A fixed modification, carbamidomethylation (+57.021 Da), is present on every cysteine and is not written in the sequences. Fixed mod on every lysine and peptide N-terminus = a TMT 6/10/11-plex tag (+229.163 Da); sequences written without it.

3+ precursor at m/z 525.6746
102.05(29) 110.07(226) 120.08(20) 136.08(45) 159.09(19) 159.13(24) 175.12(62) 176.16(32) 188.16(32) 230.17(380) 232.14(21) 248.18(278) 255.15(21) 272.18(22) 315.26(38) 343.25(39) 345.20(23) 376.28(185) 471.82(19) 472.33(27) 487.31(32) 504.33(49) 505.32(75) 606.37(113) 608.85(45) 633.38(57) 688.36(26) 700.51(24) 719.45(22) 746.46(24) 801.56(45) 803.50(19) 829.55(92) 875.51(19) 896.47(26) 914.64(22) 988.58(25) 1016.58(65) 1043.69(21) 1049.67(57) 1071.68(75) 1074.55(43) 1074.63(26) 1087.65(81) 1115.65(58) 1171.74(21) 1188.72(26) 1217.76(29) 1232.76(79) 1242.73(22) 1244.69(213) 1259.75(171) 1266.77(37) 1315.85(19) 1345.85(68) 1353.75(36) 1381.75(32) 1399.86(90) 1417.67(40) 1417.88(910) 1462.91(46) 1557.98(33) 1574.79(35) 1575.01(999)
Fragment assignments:
376.28 → y1
504.33 → y2
633.38 → y3
746.46 → y4
875.51 → y5
1232.76 → y6
343.25 → b1
700.51 → b2
829.55 → b3
471.82 → b4^2
1071.68 → b5
487.31 → y2-NH3
315.26 → a1
801.56 → a3
1043.69 → a5
1575.01 → parent
102.05 → immonium E
230.17 → intact tag
Best candidate: LKELEQK
Certainty: very likely
PTMs: only the fixed ones
Formula: C63[13C]12H130N13[15N]3O19
Mass error: +0.5 ppm
Intensity explained: 39%
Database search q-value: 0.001
Peptide ends: one end was not made by the enzyme
Order taken from the database: none

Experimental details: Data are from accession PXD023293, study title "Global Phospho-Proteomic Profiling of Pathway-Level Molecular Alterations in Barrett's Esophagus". The sample comes from Homo sapiens. Proteolytic enzyme: trypsin. These spectra were measured on Q Exactive HF-X. Peaks come from MaxQuant's processed lists, in which most multiply charged fragments are given as 1+.